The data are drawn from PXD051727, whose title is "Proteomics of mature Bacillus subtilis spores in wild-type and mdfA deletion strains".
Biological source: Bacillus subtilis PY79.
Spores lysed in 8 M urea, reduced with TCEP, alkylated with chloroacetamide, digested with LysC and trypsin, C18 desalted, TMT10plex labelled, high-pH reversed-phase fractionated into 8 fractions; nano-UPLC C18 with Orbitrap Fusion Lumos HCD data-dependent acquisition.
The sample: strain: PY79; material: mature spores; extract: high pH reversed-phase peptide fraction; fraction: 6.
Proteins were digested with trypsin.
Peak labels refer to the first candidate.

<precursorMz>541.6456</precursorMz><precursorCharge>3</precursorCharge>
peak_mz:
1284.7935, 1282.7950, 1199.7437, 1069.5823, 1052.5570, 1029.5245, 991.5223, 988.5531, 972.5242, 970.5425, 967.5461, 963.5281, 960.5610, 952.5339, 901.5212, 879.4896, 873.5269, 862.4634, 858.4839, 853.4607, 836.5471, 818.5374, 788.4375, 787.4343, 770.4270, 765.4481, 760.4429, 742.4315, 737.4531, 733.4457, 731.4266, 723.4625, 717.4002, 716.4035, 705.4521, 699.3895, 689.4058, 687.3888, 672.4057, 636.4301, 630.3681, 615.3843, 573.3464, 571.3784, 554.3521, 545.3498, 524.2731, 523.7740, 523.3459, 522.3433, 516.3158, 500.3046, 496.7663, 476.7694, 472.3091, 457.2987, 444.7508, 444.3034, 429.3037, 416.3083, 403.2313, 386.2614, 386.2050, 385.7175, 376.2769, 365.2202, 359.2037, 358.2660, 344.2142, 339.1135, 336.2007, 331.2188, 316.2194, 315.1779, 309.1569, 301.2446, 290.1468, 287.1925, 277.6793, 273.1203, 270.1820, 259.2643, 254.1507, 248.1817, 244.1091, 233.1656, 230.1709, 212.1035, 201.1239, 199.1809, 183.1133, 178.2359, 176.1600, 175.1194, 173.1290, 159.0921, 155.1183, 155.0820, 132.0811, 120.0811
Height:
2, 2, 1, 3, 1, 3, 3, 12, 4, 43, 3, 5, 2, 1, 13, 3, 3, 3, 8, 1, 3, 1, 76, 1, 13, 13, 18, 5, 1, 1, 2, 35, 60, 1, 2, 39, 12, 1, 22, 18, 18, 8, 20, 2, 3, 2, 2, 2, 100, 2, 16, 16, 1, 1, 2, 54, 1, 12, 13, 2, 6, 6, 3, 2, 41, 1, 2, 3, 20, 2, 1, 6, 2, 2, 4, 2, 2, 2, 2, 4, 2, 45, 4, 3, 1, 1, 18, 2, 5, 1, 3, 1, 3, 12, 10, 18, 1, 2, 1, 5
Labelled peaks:
* 159.09 = imm W
* 175.12 = y1
* 230.17 = cleaved tag
* 270.18 = internal-GVL
* 273.12 = y2-NH3
* 290.15 = y2
* 309.16 = internal-PPN
* 316.22 = a1
* 344.21 = b1
* 386.21 = y3-NH3
* 403.23 = y3
* 429.30 = a2
* 457.30 = b2
* 516.32 = y4
* 554.35 = b3
* 615.38 = y5
* 672.41 = y6
* 737.45 = a5
* 765.45 = b5
* 858.48 = y7
* 972.52 = y8
* 991.52 = b7-NH3
* 1052.56 = y9-NH3
* 1069.58 = y9
Proposed peptides:
* [TMT6plex]-NLPPNWGVLLDR	near certain
Formula: C72[13C]4H120N19[15N]O19
Bonds covered: 11 of 11
Order not shown by the fragments: none